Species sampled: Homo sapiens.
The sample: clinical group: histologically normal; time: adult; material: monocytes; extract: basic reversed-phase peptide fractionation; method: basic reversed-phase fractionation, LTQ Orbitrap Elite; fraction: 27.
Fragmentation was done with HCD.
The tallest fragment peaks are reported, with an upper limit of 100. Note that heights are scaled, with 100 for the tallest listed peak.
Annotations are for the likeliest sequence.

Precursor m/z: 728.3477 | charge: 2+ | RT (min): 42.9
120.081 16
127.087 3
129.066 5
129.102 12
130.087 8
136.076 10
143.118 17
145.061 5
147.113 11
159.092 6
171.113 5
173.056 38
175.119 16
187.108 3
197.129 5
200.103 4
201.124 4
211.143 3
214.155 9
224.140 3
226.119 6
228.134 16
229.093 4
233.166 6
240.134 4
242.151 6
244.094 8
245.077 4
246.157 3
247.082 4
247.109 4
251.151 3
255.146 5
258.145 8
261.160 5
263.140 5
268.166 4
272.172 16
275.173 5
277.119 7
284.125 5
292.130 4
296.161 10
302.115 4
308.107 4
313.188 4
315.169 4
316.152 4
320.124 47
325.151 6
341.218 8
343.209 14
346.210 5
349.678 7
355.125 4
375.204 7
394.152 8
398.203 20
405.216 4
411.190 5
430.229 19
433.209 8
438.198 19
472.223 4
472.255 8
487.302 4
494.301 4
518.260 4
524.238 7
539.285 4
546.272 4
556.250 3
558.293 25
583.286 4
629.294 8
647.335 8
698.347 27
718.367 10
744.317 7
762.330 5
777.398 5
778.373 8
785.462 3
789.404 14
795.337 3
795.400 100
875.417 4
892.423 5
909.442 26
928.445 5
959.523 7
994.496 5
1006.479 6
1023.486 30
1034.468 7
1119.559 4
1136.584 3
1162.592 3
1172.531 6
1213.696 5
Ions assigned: y1 175.119; y2 272.172; y3 343.209; y4 472.255; y6 698.347; y6²⁺ 349.678; y7 795.400; y7²⁺ 398.203; y8 909.442; y9 1023.486; b1 173.056; b2 320.124; b3 433.209; y2-NH3 255.146; y5-H2O 583.286; y7-NH3 778.373; y8-NH3 892.423; b2-H2O 302.115; a1 145.061; a2 292.130; a3 405.216; int(LN) 228.134; int(NN) 229.093; int(FL-CO) 233.166; int(FL) 261.160; int(FLN) 375.204; int(NPPE) 438.198; int(PPEEA) 524.238; Imm-F 120.081
Best hit: (+43.01)-EFLNNPPEEAPR
P(correct): 0.99
Alternative assignments: -
PTMs: carbamylation on the N-terminus
Explained intensity: 52%
Bond coverage: 10 of 11
Protein match: La-related protein 7 (LARP7, Q4G0J3)
Location: 184-195
Protein's organism: Homo sapiens